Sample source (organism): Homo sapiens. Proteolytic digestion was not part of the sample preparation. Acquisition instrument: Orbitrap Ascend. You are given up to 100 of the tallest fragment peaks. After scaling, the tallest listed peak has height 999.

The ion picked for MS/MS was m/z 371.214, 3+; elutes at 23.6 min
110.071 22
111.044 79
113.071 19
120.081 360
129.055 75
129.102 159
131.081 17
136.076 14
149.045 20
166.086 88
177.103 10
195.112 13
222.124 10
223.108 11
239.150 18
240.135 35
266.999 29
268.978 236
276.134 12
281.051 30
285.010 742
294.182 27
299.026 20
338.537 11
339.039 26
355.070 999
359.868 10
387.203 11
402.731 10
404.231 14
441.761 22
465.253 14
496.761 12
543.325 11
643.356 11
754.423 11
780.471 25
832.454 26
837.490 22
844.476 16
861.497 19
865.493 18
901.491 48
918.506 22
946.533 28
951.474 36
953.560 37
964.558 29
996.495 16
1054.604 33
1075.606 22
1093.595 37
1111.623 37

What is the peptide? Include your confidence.
1. GTKKQFQKF (99%)

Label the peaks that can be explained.
120.08 (imm F); 131.08 (a2); 166.09 (y1); 294.18 (y2); 404.23 (y3-H2O); 543.33 (b5); 953.56 (y7); 1054.60 (y8); 1111.62 (prec)

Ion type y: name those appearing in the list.
y1, y2, y7 and y8.